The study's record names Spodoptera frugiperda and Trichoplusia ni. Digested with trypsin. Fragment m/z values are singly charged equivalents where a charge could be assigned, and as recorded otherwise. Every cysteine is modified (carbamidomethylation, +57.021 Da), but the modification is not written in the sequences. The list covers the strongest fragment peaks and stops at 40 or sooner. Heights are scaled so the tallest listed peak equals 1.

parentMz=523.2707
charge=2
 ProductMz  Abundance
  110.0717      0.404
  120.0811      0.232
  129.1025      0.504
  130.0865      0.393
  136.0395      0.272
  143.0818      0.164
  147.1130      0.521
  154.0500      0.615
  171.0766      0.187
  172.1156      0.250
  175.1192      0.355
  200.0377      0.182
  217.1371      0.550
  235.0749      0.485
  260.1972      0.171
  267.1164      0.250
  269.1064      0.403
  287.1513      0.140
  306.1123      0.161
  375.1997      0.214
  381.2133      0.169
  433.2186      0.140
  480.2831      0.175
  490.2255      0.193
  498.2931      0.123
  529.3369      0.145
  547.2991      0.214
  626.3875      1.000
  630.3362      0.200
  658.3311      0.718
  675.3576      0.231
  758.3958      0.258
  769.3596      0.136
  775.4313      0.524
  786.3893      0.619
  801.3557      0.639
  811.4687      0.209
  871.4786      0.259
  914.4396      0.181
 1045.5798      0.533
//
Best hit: SM[Oxidation]ANPPSVVK (99%)
PTMs: oxidation on M2; Elemental formula: C44H76N12O15S; Calculated monoisotopic mass: 1044.5274 Da; Share of listed intensity explained: 30%; Cleavages seen: 5 of 9; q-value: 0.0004; Precursor neutral mass: 1044.527 Da
Interpreted peaks:
y1-H2O	129.1025
y1-NH3	130.0865
y1	147.1130
b2-CH4SO	171.0766
b2	235.0749
b3	306.1123
internal-PPSV	381.2133
internal-PPSVV	480.2831
y5	529.3369
y6	626.3875
y8	811.4687